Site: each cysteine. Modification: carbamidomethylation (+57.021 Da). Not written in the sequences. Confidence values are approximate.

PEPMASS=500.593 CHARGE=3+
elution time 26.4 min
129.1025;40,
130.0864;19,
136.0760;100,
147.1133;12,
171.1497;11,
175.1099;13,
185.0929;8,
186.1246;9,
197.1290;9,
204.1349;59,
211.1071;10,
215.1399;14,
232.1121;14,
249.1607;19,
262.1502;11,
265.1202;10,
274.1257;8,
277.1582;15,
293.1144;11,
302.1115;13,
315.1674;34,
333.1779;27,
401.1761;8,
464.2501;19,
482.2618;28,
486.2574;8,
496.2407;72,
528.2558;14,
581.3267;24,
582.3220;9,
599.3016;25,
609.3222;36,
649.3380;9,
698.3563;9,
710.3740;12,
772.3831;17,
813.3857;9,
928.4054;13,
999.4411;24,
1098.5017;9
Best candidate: EIKEVEYLYEGK - very strong, 99%
Monoisotopic mass: 1498.7555 Da; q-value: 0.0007; Source protein: MORN repeat protein (HMPREF0397_0213, D5RAH8); Residues: 98-109; Precursor neutral mass: 1498.757 Da
Interpreted peaks: 129.1025 -> y1-18 | 130.0864 -> y1-17 | 136.0760 -> imm. Y | 147.1133 -> y1 | 186.1246 -> y2-18 | 204.1349 -> y2 | 215.1399 -> a2 | 265.1202 -> int. EY-28 | 293.1144 -> int. EY | 315.1674 -> y3-18 | 333.1779 -> y3 | 482.2618 -> b4-18 | 486.2574 -> int. KEVE | 496.2407 -> y4 | 581.3267 -> b5-18 | 609.3222 -> y5 | 710.3740 -> b6-18 | 772.3831 -> y6

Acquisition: The sample under study is from Fusobacterium nucleatum subsp. nucleatum ATCC 23726. Recorded for this sample: strain: ATCC 23726. The digesting enzyme was trypsin. Mass spectrometer: Orbitrap Fusion. Fragmentation method: HCD.